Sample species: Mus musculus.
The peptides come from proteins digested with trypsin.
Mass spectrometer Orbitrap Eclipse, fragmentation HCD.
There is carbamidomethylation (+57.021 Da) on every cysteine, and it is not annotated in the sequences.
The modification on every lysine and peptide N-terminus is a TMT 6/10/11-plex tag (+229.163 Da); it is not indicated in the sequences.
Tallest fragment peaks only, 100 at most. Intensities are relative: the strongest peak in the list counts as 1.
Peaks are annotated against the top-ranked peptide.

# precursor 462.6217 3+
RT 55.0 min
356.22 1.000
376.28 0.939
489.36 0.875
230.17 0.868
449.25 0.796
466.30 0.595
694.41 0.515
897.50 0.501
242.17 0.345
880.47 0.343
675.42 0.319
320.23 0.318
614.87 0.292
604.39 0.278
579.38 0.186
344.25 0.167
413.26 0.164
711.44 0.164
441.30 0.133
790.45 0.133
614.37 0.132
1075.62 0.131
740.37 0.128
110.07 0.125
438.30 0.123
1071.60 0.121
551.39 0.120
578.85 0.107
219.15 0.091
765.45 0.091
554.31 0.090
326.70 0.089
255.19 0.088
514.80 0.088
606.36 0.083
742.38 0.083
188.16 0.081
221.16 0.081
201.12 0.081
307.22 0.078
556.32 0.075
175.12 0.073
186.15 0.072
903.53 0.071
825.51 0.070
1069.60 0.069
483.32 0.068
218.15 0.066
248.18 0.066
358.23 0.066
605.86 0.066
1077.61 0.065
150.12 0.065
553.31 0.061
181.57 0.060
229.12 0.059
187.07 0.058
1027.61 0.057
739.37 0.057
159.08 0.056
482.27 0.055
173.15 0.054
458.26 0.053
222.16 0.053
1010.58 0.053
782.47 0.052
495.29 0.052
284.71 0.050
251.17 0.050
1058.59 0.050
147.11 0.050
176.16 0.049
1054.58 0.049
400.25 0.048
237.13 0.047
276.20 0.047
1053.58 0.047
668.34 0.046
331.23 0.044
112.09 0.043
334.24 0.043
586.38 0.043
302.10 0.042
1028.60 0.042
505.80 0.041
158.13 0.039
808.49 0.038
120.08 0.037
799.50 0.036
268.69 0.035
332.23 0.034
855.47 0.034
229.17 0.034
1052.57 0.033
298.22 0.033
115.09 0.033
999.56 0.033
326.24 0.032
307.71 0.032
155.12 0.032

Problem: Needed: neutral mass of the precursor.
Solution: The value is 1384.843 Da, the product of (m/z − 1.00728) and 3.

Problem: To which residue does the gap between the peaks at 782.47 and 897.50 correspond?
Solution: Delta = 115.03; match: aspartate (D) (residue mass 115.03).

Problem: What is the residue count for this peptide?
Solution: The peptide is 8 residues long.

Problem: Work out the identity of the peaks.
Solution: 112.09 R-NH3 immonium; 159.08 int(DA-CO); 187.07 int(DA); 201.12 int(ID-CO); 229.12 int(ID); 230.17 whole tag; 242.17 b(2)++; 302.10 int(DAD); 356.22 b(4)++; 376.28 y(1); 449.25 b(6)++; 466.30 b(2)-NH3; 483.32 b(2); 489.36 y(2); 505.80 b(7)++; 579.38 b(3)-NH3; 586.38 y(3)-H2O; 604.39 y(3); 675.42 y(4); 694.41 b(4)-NH3; 711.44 b(4); 765.45 b(5)-NH3; 782.47 b(5); 790.45 y(5); 880.47 b(6)-NH3; 897.50 b(6); 903.53 y(6); 1010.58 b(7)

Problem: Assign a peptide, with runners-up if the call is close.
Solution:
#1 PRIDADLK, 99%

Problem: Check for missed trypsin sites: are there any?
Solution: Count: 1. Location: after R2.

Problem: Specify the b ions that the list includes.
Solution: b2, b4, b5, b6 and b7.